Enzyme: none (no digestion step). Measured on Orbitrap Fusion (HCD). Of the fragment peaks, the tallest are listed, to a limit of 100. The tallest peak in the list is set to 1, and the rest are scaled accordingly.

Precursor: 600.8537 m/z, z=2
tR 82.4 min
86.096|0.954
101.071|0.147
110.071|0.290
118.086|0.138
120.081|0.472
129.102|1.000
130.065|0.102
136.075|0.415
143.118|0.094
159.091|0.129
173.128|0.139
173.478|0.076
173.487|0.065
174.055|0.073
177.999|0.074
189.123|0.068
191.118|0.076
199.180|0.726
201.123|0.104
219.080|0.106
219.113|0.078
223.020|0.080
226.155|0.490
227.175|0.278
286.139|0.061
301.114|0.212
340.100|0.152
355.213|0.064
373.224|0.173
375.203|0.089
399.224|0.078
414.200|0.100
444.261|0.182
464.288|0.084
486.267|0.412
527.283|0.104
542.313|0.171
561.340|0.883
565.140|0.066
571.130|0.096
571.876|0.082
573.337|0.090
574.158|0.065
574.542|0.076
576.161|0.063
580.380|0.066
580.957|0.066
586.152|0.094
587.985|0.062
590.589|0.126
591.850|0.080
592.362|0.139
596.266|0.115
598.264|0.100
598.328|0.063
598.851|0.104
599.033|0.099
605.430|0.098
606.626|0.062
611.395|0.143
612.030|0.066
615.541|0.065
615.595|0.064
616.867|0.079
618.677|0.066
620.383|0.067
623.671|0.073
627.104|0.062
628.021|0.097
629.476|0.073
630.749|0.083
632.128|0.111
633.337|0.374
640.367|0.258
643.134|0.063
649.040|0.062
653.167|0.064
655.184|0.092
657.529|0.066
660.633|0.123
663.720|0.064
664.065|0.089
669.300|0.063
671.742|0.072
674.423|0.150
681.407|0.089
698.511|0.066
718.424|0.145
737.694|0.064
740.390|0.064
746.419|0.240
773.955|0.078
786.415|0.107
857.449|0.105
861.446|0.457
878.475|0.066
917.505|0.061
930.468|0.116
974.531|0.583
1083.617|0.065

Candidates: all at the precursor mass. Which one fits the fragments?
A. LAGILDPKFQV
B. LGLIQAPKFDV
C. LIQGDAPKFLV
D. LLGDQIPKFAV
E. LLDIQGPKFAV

The peptide is LLGDQIPKFAV (D).

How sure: confident, 99%
Ion assignments: 86.096 (imm L/I) | 561.340 (y5) | 199.180 (a2) | 974.531 (y9) | 120.081 (imm F) | 227.175 (b2) | 640.367 (b6) | 301.114 (internal GDQ) | 444.261 (internal PKFA) | 373.224 (internal PKF) | 542.313 (b10^2) | 674.423 (y6) | 101.071 (imm Q) | 118.086 (y1) | 527.283 (b5) | 414.200 (internal LGDQ) | 464.288 (y4) | 591.850 (precursor-18^2) | 399.224 (b4) | 189.123 (y2) | 1083.617 (b10) | 917.505 (y8) | 286.139 (internal LGD)